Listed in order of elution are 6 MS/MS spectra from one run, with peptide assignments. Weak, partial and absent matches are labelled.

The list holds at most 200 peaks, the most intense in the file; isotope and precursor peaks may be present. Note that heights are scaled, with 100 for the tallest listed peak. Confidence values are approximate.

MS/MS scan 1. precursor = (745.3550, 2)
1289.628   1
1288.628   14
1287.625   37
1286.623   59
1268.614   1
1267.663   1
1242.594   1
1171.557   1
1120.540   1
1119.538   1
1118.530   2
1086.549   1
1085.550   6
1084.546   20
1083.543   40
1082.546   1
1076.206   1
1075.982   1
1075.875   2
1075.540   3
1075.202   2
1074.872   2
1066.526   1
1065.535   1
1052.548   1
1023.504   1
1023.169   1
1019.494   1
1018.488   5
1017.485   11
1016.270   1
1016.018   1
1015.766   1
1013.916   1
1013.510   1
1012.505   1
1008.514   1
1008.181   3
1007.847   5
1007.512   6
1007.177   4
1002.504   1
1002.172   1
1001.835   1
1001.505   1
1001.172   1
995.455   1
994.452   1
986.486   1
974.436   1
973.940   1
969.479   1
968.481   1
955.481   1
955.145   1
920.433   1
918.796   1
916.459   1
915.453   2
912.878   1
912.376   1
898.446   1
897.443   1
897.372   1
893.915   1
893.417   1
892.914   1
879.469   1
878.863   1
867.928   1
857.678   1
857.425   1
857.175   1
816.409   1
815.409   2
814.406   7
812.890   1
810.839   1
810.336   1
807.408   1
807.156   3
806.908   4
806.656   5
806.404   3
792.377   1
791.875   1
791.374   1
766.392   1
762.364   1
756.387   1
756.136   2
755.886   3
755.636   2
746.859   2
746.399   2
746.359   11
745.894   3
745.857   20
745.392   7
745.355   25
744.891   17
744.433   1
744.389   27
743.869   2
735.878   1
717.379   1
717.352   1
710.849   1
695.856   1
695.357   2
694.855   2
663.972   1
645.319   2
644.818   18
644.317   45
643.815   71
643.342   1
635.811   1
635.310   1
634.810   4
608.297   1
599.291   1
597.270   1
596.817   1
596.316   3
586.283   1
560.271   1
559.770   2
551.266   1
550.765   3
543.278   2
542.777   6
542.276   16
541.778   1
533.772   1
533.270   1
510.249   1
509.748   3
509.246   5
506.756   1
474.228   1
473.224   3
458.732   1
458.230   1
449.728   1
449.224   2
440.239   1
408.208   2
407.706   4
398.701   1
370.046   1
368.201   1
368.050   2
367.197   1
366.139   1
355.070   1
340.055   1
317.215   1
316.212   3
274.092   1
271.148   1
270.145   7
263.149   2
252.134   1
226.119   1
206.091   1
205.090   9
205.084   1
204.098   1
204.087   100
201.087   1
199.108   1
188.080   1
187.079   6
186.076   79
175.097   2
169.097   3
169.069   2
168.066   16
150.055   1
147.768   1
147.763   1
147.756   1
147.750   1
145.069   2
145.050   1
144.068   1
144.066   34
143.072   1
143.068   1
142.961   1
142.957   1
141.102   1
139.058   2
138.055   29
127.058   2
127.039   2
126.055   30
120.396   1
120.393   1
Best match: unidentified

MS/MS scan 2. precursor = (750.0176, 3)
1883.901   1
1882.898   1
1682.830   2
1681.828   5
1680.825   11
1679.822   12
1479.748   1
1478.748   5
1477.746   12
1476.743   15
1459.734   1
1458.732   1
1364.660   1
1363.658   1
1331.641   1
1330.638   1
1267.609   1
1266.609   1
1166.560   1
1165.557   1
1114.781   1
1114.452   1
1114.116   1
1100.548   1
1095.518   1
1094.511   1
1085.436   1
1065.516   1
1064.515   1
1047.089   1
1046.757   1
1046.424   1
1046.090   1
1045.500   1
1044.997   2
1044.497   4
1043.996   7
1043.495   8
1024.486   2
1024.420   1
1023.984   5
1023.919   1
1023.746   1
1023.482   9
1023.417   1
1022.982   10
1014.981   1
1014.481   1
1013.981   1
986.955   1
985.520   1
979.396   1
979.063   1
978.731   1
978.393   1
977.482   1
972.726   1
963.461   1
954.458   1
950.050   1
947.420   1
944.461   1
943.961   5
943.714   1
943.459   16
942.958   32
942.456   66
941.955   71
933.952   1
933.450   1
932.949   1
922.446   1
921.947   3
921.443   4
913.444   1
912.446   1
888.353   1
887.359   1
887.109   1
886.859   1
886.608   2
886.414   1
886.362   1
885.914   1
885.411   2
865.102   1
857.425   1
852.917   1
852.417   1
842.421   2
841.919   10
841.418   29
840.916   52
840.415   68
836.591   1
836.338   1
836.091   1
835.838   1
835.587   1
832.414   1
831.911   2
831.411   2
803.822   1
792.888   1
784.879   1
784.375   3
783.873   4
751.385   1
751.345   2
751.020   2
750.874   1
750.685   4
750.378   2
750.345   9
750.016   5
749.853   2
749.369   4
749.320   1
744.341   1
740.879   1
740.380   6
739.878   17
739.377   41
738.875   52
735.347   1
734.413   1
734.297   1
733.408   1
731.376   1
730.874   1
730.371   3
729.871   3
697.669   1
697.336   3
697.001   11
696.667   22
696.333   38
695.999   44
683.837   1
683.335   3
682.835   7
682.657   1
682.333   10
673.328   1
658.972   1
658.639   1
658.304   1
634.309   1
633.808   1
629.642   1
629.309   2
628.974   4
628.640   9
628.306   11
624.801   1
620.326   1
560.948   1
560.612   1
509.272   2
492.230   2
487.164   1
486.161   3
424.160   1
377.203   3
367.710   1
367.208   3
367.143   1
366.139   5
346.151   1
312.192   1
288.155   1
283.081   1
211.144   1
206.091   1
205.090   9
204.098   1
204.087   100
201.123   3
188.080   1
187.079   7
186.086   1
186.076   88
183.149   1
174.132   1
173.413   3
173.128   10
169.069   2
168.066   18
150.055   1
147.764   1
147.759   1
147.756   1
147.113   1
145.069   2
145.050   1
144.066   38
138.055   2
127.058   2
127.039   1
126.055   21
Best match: IPTTSEDIKDTEK + O-linked sugar of composition HexNAc3Hex1 (+771.291 Da) (site open) - 90%
Peak annotations: 138.055 -> oxonium HexNAc fragment | 144.066 -> oxonium HexNAc fragment | 145.069 -> oxonium HexNAc fragment iso1 | 168.066 -> oxonium HexNAc-2H2O | 169.069 -> oxonium HexNAc-2H2O iso1 | 183.149 -> a2 | 186.076 -> oxonium HexNAc-H2O | 187.079 -> oxonium HexNAc-H2O iso1 | 188.080 -> oxonium HexNAc-H2O iso2 | 204.087 -> oxonium HexNAc | 205.090 -> oxonium HexNAc iso1 | 206.091 -> oxonium HexNAc iso2 | 366.139 -> oxonium HexHexNAc | 367.143 -> oxonium HexHexNAc iso1 | 367.208 -> y6 2+ | 367.710 -> y6 2+ iso1 | 377.203 -> y3 | 492.230 -> y4 | 560.612 -> Y1 3+ | 560.948 -> Y1 3+ iso1 | 633.808 -> y11 2+ | 634.309 -> y11 2+ iso1 | 682.333 -> y12 2+ | 682.835 -> y12 2+ iso1 | 683.335 -> y12 2+ iso2 | 683.837 -> y12 2+ iso3 | 733.408 -> y6 | 734.413 -> y6 iso1 | 738.875 -> Y0 2+ | 739.377 -> Y0 2+ iso1 | 739.878 -> Y0 2+ iso2 | 740.380 -> Y0 2+ iso3 | 750.016 -> prec 3+ | 750.345 -> prec 3+ iso1 | 750.685 -> prec 3+ iso2 | 751.020 -> prec 3+ iso3 | 831.411 -> y7-NH3 | 832.414 -> y7-NH3 iso1 | 840.415 -> Y1 2+ | 840.916 -> Y1 2+ iso1 | 841.418 -> Y1 2+ iso2 | 841.919 -> Y1 2+ iso3 | 1064.515 -> y9 | 1065.516 -> y9 iso1 | 1165.557 -> y10 | 1166.560 -> y10 iso1 | 1266.609 -> y11 | 1267.609 -> y11 iso1 | 1363.658 -> y12 | 1364.660 -> y12 iso1 | 1476.743 -> Y0 | 1477.746 -> Y0 iso1 | 1478.748 -> Y0 iso2 | 1479.748 -> Y0 iso3 | 1679.822 -> Y1 | 1680.825 -> Y1 iso1 | 1681.828 -> Y1 iso2 | 1682.830 -> Y1 iso3

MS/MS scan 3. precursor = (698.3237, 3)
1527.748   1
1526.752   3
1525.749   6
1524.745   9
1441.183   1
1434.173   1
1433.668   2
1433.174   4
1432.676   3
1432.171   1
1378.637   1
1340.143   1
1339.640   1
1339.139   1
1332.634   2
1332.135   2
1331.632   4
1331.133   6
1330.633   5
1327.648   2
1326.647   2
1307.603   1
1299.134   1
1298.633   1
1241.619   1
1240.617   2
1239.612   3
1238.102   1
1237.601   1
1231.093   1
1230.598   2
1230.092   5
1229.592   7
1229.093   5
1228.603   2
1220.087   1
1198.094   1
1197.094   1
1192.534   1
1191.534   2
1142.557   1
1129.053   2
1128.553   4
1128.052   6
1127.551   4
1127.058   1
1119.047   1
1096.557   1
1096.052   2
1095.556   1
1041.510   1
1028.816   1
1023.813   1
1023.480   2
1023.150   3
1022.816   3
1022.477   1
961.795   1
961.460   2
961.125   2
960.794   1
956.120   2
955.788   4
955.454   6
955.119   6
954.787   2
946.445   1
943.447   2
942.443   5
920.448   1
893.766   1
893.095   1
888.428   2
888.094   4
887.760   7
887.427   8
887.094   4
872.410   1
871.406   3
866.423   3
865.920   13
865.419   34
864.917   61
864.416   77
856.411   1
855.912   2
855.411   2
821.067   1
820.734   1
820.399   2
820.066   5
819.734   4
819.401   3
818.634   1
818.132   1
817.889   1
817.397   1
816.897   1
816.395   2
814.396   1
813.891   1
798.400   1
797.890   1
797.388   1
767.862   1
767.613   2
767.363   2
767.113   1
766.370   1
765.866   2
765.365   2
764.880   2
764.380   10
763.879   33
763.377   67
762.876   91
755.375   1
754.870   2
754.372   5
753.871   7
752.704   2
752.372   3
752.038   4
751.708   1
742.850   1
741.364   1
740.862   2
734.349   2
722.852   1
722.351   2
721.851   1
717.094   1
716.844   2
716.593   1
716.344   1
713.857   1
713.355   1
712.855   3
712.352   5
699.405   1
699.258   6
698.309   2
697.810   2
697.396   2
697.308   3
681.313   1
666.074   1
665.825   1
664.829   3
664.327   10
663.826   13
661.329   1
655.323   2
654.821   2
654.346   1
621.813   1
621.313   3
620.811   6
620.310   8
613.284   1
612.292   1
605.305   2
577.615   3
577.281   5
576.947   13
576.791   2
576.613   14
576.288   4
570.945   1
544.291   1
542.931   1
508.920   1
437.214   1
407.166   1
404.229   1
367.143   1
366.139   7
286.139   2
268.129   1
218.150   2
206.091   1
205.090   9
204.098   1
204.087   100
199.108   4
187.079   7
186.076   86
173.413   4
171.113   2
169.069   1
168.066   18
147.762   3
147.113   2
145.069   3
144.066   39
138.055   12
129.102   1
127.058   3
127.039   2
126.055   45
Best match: TPSPTVAHESNWAK and O-linked sugar of composition HexNAc2Hex1 (+568.212 Da), position not fixed by the fragments - 90%
Peak annotations: 129.102 -> y1-H2O | 138.055 -> oxonium HexNAc fragment | 144.066 -> oxonium HexNAc fragment | 145.069 -> oxonium HexNAc fragment iso1 | 147.113 -> y1 | 168.066 -> oxonium HexNAc-2H2O | 169.069 -> oxonium HexNAc-2H2O iso1 | 171.113 -> a2 | 186.076 -> oxonium HexNAc-H2O | 187.079 -> oxonium HexNAc-H2O iso1 | 199.108 -> b2 | 204.087 -> oxonium HexNAc | 205.090 -> oxonium HexNAc iso1 | 206.091 -> oxonium HexNAc iso2 | 218.150 -> y2 | 286.139 -> b3 | 366.139 -> oxonium HexHexNAc | 367.143 -> oxonium HexHexNAc iso1 | 437.214 -> VAHE internal | 576.613 -> Y1 3+ | 576.947 -> Y1 3+ iso1 | 577.281 -> Y1 3+ iso2 | 577.615 -> Y1 3+ iso3 | 605.305 -> y5 | 620.310 -> y11 2+ | 620.811 -> y11 2+ iso1 | 621.313 -> y11 2+ iso2 | 621.813 -> y11 2+ iso3 | 654.821 -> y12-H2O 2+ | 655.323 -> y12-H2O 2+ iso1 | 663.826 -> y12 2+ | 664.327 -> y12 2+ iso1 | 664.829 -> y12 2+ iso2 | 712.352 -> y13 2+ | 712.855 -> y13 2+ iso1 | 713.355 -> y13 2+ iso2 | 713.857 -> y13 2+ iso3 | 734.349 -> y6 | 762.876 -> Y0 2+ | 763.377 -> Y0 2+ iso1 | 763.879 -> Y0 2+ iso2 | 764.380 -> Y0 2+ iso3 | 864.416 -> Y1 2+ | 864.917 -> Y1 2+ iso1 | 865.419 -> Y1 2+ iso2 | 865.920 -> Y1 2+ iso3 | 871.406 -> y7 | 872.410 -> y7 iso1 | 942.443 -> y8 | 943.447 -> y8 iso1 | 1239.612 -> y11 | 1240.617 -> y11 iso1 | 1241.619 -> y11 iso2 | 1326.647 -> y12 | 1327.648 -> y12 iso1 | 1378.637 -> b13 | 1524.745 -> Y0 | 1525.749 -> Y0 iso1 | 1526.752 -> Y0 iso2 | 1527.748 -> Y0 iso3

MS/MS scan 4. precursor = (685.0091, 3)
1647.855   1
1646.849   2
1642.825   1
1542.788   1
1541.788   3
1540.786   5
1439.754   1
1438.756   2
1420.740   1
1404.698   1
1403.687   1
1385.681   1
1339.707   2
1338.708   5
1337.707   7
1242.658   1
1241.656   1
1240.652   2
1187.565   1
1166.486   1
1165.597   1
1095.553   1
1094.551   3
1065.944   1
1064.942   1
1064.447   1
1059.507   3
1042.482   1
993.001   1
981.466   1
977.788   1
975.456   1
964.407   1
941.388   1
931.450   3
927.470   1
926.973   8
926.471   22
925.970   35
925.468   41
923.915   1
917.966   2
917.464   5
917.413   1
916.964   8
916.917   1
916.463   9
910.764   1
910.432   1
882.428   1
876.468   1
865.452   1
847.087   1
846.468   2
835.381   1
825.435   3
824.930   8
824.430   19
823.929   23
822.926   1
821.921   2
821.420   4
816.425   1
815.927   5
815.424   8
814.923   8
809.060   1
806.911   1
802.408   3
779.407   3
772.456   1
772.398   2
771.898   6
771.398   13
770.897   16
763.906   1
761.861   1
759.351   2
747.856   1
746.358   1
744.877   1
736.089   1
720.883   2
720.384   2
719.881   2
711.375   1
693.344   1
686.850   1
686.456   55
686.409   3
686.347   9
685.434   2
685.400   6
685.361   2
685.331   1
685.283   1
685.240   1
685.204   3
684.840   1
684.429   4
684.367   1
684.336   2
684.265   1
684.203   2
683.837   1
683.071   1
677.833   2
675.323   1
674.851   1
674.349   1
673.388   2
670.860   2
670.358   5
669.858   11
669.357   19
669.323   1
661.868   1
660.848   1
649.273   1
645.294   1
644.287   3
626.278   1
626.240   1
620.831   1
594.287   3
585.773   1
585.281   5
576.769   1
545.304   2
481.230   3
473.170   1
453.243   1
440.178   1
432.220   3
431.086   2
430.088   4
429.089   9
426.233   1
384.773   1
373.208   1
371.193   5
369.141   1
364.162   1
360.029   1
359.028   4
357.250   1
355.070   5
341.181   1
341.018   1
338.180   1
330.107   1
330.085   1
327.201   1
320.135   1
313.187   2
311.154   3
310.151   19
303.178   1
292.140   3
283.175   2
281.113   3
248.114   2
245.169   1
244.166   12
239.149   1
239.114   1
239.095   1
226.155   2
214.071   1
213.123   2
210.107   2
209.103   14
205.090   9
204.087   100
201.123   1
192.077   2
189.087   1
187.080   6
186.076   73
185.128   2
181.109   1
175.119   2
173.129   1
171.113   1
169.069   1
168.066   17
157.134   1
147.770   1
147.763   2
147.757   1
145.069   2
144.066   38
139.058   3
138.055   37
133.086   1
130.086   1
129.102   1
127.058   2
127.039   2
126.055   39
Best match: AHTPPGNAEVTTNIPK with O-linked sugar of composition HexNAc2 (+406.159 Da) (unlocalised) - 90%
Peak annotations: 129.102 -> y1-H2O | 138.055 -> oxonium HexNAc fragment | 139.058 -> oxonium HexNAc fragment iso1 | 144.066 -> oxonium HexNAc fragment | 145.069 -> oxonium HexNAc fragment iso1 | 168.066 -> oxonium HexNAc-2H2O | 169.069 -> oxonium HexNAc-2H2O iso1 | 173.129 -> VT-CO internal | 181.109 -> a2 | 186.076 -> oxonium HexNAc-H2O | 187.080 -> oxonium HexNAc-H2O iso1 | 201.123 -> VT internal | 204.087 -> oxonium HexNAc | 205.090 -> oxonium HexNAc iso1 | 209.103 -> b2 | 210.107 -> b2 iso1 | 226.155 -> y2-H2O | 239.114 -> HT internal | 244.166 -> y2 | 245.169 -> y2 iso1 | 292.140 -> b3-H2O | 310.151 -> b3 | 311.154 -> b3 iso1 | 357.250 -> y3 | 426.233 -> TNIP internal | 669.357 -> y13 2+ | 669.858 -> y13 2+ iso1 | 670.358 -> y13 2+ iso2 | 670.860 -> y13 2+ iso3 | 673.388 -> y6 | 719.881 -> y14 2+ | 720.384 -> y14 2+ iso1 | 720.883 -> y14 2+ iso2 | 772.456 -> y7 | 779.407 -> y15-H2O 2+ | 823.929 -> Y0 2+ | 824.430 -> Y0 2+ iso1 | 824.930 -> Y0 2+ iso2 | 825.435 -> Y0 2+ iso3 | 925.468 -> Y1 2+ | 925.970 -> Y1 2+ iso1 | 926.471 -> Y1 2+ iso2 | 926.973 -> Y1 2+ iso3 | 1240.652 -> y12 | 1241.656 -> y12 iso1 | 1242.658 -> y12 iso2 | 1337.707 -> y13 | 1338.708 -> y13 iso1 | 1339.707 -> y13 iso2 | 1403.687 -> b14 | 1404.698 -> b14 iso1 | 1438.756 -> y14 | 1439.754 -> y14 iso1 | 1646.849 -> Y0 | 1647.855 -> Y0 iso1

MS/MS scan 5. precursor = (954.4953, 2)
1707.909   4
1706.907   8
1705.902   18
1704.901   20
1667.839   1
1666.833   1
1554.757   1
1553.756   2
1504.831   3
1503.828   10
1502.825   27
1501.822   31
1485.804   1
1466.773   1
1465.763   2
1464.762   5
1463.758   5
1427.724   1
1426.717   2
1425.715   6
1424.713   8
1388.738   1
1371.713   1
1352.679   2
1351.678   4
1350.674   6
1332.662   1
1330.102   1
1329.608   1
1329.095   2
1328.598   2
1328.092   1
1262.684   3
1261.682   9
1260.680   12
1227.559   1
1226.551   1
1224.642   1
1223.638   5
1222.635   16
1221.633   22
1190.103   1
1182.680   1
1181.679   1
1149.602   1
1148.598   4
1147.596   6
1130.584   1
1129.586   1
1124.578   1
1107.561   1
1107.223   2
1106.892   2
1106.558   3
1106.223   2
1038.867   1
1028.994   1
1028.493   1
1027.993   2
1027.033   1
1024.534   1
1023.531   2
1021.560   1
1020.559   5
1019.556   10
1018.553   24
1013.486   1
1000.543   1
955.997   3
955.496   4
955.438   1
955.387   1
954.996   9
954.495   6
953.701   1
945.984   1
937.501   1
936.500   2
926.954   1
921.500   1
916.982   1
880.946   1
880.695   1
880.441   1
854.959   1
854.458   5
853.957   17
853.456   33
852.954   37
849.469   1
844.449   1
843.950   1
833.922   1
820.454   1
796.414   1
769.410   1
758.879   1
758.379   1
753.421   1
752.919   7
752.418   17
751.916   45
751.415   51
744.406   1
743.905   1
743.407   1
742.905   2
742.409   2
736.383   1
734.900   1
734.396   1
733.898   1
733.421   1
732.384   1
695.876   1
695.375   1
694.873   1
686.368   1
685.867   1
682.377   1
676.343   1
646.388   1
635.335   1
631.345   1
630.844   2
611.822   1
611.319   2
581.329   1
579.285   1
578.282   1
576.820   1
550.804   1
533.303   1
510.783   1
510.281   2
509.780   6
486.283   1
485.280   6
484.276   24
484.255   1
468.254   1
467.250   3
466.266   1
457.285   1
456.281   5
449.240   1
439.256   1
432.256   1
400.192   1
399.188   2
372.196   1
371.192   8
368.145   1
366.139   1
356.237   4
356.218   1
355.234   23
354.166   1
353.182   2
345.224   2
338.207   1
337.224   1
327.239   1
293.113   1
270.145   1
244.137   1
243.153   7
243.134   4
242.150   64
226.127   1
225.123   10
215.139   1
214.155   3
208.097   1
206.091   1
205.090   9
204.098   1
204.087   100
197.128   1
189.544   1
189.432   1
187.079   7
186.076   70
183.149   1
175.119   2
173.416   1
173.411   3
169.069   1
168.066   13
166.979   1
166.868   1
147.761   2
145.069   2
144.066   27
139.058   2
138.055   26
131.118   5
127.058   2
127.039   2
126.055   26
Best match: IQIEPTSSLTSGLR with O-linked sugar of composition HexNAc2 (+406.159 Da) (unlocalised) - 90%
Peak annotations: 138.055 -> oxonium HexNAc fragment | 139.058 -> oxonium HexNAc fragment iso1 | 144.066 -> oxonium HexNAc fragment | 145.069 -> oxonium HexNAc fragment iso1 | 168.066 -> oxonium HexNAc-2H2O | 169.069 -> oxonium HexNAc-2H2O iso1 | 175.119 -> y1 | 186.076 -> oxonium HexNAc-H2O | 187.079 -> oxonium HexNAc-H2O iso1 | 197.128 -> LT-H2O internal | 204.087 -> oxonium HexNAc | 205.090 -> oxonium HexNAc iso1 | 206.091 -> oxonium HexNAc iso2 | 214.155 -> a2 | 215.139 -> LT internal | 225.123 -> b2-NH3 | 226.127 -> b2-NH3 iso1 | 242.150 -> b2 | 243.134 -> IE internal | 243.153 -> b2 iso1 | 244.137 -> IE internal iso1 | 345.224 -> y3 | 353.182 -> QIE-H2O internal | 355.234 -> b3 | 356.237 -> b3 iso1 | 371.192 -> QIE internal | 372.196 -> QIE internal iso1 | 432.256 -> y4 | 456.281 -> a4 | 457.285 -> a4 iso1 | 466.266 -> b4-H2O | 467.250 -> b4-NH3 | 468.254 -> b4-NH3 iso1 | 484.276 -> b4 | 485.280 -> b4 iso1 | 486.283 -> b4 iso2 | 509.780 -> y10 2+ | 510.281 -> y10 2+ iso1 | 510.783 -> y10 2+ iso2 | 533.303 -> y5 | 630.844 -> y12 2+ | 631.345 -> y12 2+ iso1 | 685.867 -> y13-H2O 2+ | 686.368 -> y13-H2O 2+ iso1 | 694.873 -> y13 2+ | 695.375 -> y13 2+ iso1 | 695.876 -> y13 2+ iso2 | 733.421 -> y7 | 751.415 -> Y0 2+ | 751.916 -> Y0 2+ iso1 | 752.418 -> Y0 2+ iso2 | 752.919 -> Y0 2+ iso3 | 820.454 -> y8 | 852.954 -> Y1 2+ | 853.456 -> Y1 2+ iso1 | 853.957 -> Y1 2+ iso2 | 854.458 -> Y1 2+ iso3 | 954.495 -> prec 2+ | 954.996 -> prec 2+ iso1 | 955.496 -> prec 2+ iso2 | 955.997 -> prec 2+ iso3 | 1018.553 -> y10 | 1019.556 -> y10 iso1 | 1020.559 -> y10 iso2 | 1021.560 -> y10 iso3 | 1129.586 -> y11-H2O | 1130.584 -> y11-H2O iso1 | 1147.596 -> y11 | 1148.598 -> y11 iso1 | 1149.602 -> y11 iso2 | 1260.680 -> y12 | 1261.682 -> y12 iso1 | 1262.684 -> y12 iso2 | 1501.822 -> Y0 | 1502.825 -> Y0 iso1 | 1503.828 -> Y0 iso2 | 1504.831 -> Y0 iso3 | 1704.901 -> Y1 | 1705.902 -> Y1 iso1 | 1706.907 -> Y1 iso2 | 1707.909 -> Y1 iso3

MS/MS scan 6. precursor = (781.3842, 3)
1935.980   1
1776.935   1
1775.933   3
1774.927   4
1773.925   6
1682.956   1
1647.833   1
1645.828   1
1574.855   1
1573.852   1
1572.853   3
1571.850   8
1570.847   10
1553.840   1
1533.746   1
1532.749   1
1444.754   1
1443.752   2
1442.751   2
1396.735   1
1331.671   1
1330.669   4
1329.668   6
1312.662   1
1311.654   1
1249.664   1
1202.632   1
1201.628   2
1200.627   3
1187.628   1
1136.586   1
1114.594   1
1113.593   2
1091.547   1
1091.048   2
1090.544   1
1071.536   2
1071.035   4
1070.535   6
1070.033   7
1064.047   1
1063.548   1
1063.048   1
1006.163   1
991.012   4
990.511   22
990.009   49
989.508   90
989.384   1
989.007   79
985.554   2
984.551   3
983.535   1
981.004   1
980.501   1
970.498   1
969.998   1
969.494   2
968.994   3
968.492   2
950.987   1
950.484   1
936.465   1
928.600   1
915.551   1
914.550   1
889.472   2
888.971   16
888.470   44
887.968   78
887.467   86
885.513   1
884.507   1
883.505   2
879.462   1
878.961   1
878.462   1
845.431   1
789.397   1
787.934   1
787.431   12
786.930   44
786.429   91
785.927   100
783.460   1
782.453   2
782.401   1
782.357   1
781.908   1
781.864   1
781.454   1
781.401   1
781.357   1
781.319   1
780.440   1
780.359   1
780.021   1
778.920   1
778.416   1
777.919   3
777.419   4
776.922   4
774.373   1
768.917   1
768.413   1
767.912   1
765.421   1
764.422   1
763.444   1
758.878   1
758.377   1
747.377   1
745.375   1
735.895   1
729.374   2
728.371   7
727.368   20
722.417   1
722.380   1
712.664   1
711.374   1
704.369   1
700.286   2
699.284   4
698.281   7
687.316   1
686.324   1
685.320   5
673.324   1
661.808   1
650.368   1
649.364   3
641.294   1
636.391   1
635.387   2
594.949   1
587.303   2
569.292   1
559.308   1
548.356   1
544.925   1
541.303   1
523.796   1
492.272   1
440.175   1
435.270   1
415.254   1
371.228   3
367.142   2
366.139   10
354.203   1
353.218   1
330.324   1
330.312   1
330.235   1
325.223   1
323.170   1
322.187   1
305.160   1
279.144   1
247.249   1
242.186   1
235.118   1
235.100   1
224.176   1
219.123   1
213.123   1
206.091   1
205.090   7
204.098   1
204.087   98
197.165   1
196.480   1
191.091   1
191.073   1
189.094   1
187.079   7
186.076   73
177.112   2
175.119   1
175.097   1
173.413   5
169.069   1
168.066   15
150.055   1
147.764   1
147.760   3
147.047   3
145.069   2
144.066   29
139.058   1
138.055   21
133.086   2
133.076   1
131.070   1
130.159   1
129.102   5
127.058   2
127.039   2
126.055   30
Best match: KIESETTFSLIFR, carrying O-linked sugar of composition HexNAc3Hex1 (+771.291 Da) at an undetermined site - 90%
Peak annotations: 138.055 -> oxonium HexNAc fragment | 139.058 -> oxonium HexNAc fragment iso1 | 144.066 -> oxonium HexNAc fragment | 145.069 -> oxonium HexNAc fragment iso1 | 168.066 -> oxonium HexNAc-2H2O | 169.069 -> oxonium HexNAc-2H2O iso1 | 175.119 -> y1 | 177.112 -> b3-H2O 2+ | 186.076 -> oxonium HexNAc-H2O | 187.079 -> oxonium HexNAc-H2O iso1 | 204.087 -> oxonium HexNAc | 205.090 -> oxonium HexNAc iso1 | 206.091 -> oxonium HexNAc iso2 | 242.186 -> b2 | 322.187 -> y2 | 366.139 -> oxonium HexHexNAc | 367.142 -> oxonium HexHexNAc iso1 | 371.228 -> b3 | 435.270 -> y3 | 559.308 -> a5 | 587.303 -> b5 | 635.387 -> y5 | 636.391 -> y5 iso1 | 785.927 -> Y0 2+ | 786.429 -> Y0 2+ iso1 | 786.930 -> Y0 2+ iso2 | 787.431 -> Y0 2+ iso3 | 883.505 -> y7 | 884.507 -> y7 iso1 | 885.513 -> y7 iso2 | 887.467 -> Y1 2+ | 887.968 -> Y1 2+ iso1 | 888.470 -> Y1 2+ iso2 | 888.971 -> Y1 2+ iso3 | 984.551 -> y8 | 985.554 -> y8 iso1 | 1113.593 -> y9 | 1114.594 -> y9 iso1 | 1200.627 -> y10 | 1201.628 -> y10 iso1 | 1202.632 -> y10 iso2 | 1329.668 -> y11 | 1330.669 -> y11 iso1 | 1331.671 -> y11 iso2 | 1442.751 -> y12 | 1443.752 -> y12 iso1 | 1444.754 -> y12 iso2 | 1570.847 -> Y0 | 1571.850 -> Y0 iso1 | 1572.853 -> Y0 iso2 | 1573.852 -> Y0 iso3 | 1773.925 -> Y1 | 1774.927 -> Y1 iso1 | 1775.933 -> Y1 iso2 | 1776.935 -> Y1 iso3

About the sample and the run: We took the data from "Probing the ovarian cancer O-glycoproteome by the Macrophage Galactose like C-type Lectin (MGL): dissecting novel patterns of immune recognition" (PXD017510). Taxonomy: Homo sapiens. Conditions of this sample: strain: OVCAR-3; material: total cell lysate; genotype: COSMC knockout (SimpleCell); medium: RPMI 1640 with 10% fetal calf serum; health: ovarian cancer; extract: VVA lectin weak affinity chromatography Tn-glycopeptide enrichment. Digestion: trypsin. MS instrument: Orbitrap Fusion | fragmentation: HCD.